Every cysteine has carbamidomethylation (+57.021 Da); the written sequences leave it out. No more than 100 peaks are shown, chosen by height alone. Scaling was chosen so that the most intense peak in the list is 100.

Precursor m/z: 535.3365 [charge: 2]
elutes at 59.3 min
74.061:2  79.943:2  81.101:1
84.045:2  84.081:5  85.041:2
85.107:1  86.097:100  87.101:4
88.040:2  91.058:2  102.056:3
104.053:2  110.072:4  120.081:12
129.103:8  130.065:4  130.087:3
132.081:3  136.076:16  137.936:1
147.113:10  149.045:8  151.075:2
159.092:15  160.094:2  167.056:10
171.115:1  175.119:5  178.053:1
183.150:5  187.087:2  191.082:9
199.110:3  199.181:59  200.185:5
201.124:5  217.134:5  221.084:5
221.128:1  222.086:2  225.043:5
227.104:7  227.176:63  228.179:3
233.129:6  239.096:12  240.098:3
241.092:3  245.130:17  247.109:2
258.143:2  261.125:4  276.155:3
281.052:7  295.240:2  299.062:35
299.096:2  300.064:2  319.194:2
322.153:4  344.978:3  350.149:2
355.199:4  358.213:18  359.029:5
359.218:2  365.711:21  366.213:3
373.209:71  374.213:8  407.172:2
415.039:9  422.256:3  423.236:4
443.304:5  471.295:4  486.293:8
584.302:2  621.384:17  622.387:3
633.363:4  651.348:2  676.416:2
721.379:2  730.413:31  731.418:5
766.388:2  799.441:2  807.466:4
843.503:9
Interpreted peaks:
y1 +K	147.113
y2 +E	276.155
y3 +P	373.209
y4 +I	486.293
y5 +F	633.363
y6 +P	730.413
y6++	365.711
y7 +L	843.503
y7++	422.256
b2 +IL	227.176
y1-H2O	129.103
y1-NH3	130.087
y2-H2O	258.143
y3-H2O	355.199
a2	199.181
internal PE-CO	199.110
internal PF-CO	217.134
internal PE	227.104
internal PF	245.130
internal LPF	358.213
internal LLPF	471.295
E-H2O immonium	84.045
K-NH3 immonium	84.081
L/I immonium	86.097
E immonium	102.056
F immonium	120.081
L/I immonium isotope	87.101
a2 isotope	200.185
b2 isotope	228.179
internal LPF isotope	359.218
y6++ isotope	366.213
y3 isotope	374.213
y6 isotope	731.418
Top candidate: ILLPFIPEK (prob. 99%)
PTMs: none
Elemental formula: C54H88N10O12
Theoretical neutral mass: 1068.6583 Da
Error: +0.1 ppm
Intensity explained: 65%
Cleavages seen: 7 of 8
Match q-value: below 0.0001
Source protein: MGS207 protein (FUG_LOCUS257924, A0A2H3G3U2)
Residues: 305-313
Species: Gibberella zeae

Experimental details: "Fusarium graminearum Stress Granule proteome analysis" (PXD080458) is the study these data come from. Sampled organism(s): Fusarium graminearum. Conditions of this sample: extract: stress granule-enriched fraction. The peptides result from digestion with trypsin. The data come from Q Exactive.